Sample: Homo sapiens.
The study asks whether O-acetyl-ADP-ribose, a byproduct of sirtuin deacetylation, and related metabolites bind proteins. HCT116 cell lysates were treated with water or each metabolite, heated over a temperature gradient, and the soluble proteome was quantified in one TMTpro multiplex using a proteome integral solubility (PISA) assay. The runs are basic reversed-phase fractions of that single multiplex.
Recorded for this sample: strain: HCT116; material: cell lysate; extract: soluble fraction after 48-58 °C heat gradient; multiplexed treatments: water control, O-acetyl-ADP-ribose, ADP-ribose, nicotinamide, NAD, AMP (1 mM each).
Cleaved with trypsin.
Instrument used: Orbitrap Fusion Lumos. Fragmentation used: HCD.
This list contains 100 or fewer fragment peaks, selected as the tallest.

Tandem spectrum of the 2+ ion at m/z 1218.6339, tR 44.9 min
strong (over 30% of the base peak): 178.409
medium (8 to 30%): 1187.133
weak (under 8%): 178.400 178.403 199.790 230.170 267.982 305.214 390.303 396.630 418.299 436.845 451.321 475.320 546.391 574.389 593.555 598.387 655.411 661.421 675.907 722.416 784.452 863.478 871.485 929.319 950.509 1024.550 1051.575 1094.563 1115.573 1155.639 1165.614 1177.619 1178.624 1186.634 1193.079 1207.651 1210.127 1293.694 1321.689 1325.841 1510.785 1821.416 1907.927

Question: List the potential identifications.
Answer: [TMTpro]-IGVSSDSGSINPM[Oxidation]SEGFK[TMTpro] (0.99)

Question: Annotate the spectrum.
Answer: 451.321: y1 | 598.387: y2 | 655.411: y3 | 784.452: y4 | 871.485: y5 | 1115.573: y7 | 418.299: b1 | 475.320: b2 | 574.389: b3 | 661.421: b4 | 863.478: b6 | 950.509: b7 | 1094.563: b9 | 1207.651: b10 | 1321.689: b11 | 1051.575: y7-CH4SO | 1165.614: y8-CH4SO | 390.303: a1 | 546.391: a3 | 1293.694: a11 | 1186.634: parent-CH4SO 2+ | 1210.127: parent-NH3 2+ | 305.214: tag ion